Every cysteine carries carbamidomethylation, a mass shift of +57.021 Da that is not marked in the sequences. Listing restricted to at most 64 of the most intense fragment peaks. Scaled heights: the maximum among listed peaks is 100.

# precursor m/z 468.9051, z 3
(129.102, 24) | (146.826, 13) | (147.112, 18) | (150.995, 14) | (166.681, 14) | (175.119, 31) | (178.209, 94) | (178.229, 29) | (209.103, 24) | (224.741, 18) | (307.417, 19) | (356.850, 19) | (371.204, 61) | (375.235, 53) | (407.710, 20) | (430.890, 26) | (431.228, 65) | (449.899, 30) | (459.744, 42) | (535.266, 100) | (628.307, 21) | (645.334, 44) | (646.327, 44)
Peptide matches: {"RVDQEK[GG]CTVR": 0.99}
Mods: a diglycine remnant of ubiquitin on K6 | Elemental formula: C55H97N21O20S | Calculated monoisotopic mass: 1403.6939 Da | Precursor mass error: -0.3 ppm | Explained intensity: 32% | Bond coverage: 5 of 9 | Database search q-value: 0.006 | Species: Homo sapiens | Order taken from the database: R1-D3, Q4-E5, T8-V9
Peaks accounted for:
(129.102, 24) = n/a | (146.826, 13) = n/a | (147.112, 18) = n/a | (150.995, 14) = n/a | (166.681, 14) = n/a | (175.119, 31) = y(1) | (178.209, 94) = n/a | (178.229, 29) = n/a | (209.103, 24) = n/a | (224.741, 18) = n/a | (307.417, 19) = n/a | (356.850, 19) = n/a | (371.204, 61) = b(3) | (375.235, 53) = y(3) | (407.710, 20) = n/a | (430.890, 26) = n/a | (431.228, 65) = n/a | (449.899, 30) = n/a | (459.744, 42) = n/a | (535.266, 100) = y(4) | (628.307, 21) = b(5) | (645.334, 44) = n/a | (646.327, 44) = n/a

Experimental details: The sample was obtained from Homo sapiens. Recorded for this sample: strain: HEK293T; material: cells; genotype: mysterin wild type overexpression; extract: K-ε-GG ubiquitin remnant peptide enrichment. Proteins were subjected to digestion with trypsin. The fragmentation method was HCD, and the measurements were made on Orbitrap Fusion Lumos.